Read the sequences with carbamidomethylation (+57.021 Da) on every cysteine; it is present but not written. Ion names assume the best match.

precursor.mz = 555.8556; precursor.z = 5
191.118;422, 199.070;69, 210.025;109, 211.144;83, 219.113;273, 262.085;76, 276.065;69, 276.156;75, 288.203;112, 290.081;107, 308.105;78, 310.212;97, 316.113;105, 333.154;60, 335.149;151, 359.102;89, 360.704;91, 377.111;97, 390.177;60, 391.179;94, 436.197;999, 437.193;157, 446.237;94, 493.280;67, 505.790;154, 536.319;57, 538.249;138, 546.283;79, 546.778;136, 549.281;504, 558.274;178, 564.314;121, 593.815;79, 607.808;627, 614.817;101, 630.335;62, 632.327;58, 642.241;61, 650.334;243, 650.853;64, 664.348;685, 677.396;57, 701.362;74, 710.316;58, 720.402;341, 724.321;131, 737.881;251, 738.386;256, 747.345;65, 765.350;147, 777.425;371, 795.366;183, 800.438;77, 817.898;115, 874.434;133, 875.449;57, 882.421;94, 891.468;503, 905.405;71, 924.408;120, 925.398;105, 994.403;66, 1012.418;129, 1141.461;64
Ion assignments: y3 = 436.197, b11++ = 664.348, b10++ = 607.808, y4 = 549.281, b12++ isotope = 738.386, b12++ = 737.881, y5 = 650.334, b9++ = 558.274, y2 = 335.149, y6 = 765.350, y8 = 1012.418, b13++ = 817.898, int. CE = 290.081, int. CES = 377.111, int. PLV = 310.212, b14++ = 882.421, int. CES-H2O = 359.102, int. PL = 211.144, int. FC = 308.105, int. TC = 262.085, b7 = 905.405, int. CD = 276.065, y8-H2O = 994.403, y6-H2O = 747.345, y9 = 1141.461, y10-H2O++ = 642.241
Sequence: CNVHKHEPLVLFCESCDTLTCR
Probability correct: 0.99
Other candidates: none in contention
PTMs: only the fixed ones
Monoisotopic mass: 2774.2397 Da
Backbone bonds with an ion: 12 of 21
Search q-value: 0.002
Source protein: Transcription intermediary factor 1-beta (TRIM28, Q13263)
Organism: Homo sapiens
Termini: one end was not made by the enzyme
Residues the ladder does not order: C1-E7, P8-L9, S15-C16, C21-R22

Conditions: The specimen is from Homo sapiens. Experimental condition: strain: HEK293T; material: cells; genotype: FLAG-KAP1 overexpression. Digested with trypsin. The peptide ions were fragmented by HCD; the mass spectrometer was Q Exactive.